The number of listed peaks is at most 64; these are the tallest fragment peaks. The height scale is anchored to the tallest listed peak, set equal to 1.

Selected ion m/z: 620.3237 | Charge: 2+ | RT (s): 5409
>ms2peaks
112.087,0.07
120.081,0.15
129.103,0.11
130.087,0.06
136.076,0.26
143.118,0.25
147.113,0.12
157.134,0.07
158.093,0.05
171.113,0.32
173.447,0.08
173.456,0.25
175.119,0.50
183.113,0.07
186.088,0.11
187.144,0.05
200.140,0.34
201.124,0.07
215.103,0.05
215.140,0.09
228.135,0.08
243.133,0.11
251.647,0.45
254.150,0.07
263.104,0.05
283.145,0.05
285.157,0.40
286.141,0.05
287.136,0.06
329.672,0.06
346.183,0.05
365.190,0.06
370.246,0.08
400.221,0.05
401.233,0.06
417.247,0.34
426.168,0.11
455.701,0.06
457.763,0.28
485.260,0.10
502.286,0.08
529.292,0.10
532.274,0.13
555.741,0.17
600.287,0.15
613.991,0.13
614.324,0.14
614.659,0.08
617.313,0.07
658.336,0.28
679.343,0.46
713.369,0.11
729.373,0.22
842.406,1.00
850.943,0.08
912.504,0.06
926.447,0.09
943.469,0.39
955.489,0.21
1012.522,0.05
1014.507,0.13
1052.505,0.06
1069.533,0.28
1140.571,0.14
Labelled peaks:
112.09  immonium R-NH3
120.08  immonium F
136.08  immonium Y
143.12  a2
158.09  y1-NH3
171.11  b2
175.12  y1
186.09  internal AN
200.14  internal NI-CO
215.14  internal LE-CO
228.14  internal NI
243.13  internal LE
263.10  internal FD
285.16  b3
287.14  y2-NH3
400.22  y3-NH3
417.25  y3
426.17  internal YFD
532.27  y4
679.34  y5
842.41  y6
955.49  y7
1052.51  y8-NH3
1069.53  y8
1140.57  y9
Proposed peptide: VANIYFDLER
Confidence: secure, 99%
Backbone bonds with an ion: 8 of 9; Protein: Tetratricopeptide repeat protein (HMPREF0397_0477, D5RB92); Residues the ladder does not order: L8-E9
Probable co-eluting peptide: RMLQEAVDALIDNGRR (3+), giving b3 401.23, y4 502.29, b4 529.29, y5 617.31, b5 658.34, b6 729.37, b8 943.47, b9 1014.51

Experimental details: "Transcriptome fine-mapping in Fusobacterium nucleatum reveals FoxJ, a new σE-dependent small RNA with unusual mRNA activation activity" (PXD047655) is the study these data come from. Source organism: Fusobacterium nucleatum subsp. nucleatum ATCC 23726. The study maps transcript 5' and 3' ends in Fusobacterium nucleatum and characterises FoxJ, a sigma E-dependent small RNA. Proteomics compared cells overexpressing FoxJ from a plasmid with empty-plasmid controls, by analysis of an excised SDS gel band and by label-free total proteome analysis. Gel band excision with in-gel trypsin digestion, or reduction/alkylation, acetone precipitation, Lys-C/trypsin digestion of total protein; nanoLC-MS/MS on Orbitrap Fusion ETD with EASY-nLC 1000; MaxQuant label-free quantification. Recorded for this sample: strain: ATCC 23726; material: cells; genome: NZ_CP028109.1. For digestion, trypsin was used. Setup: Orbitrap Fusion, HCD.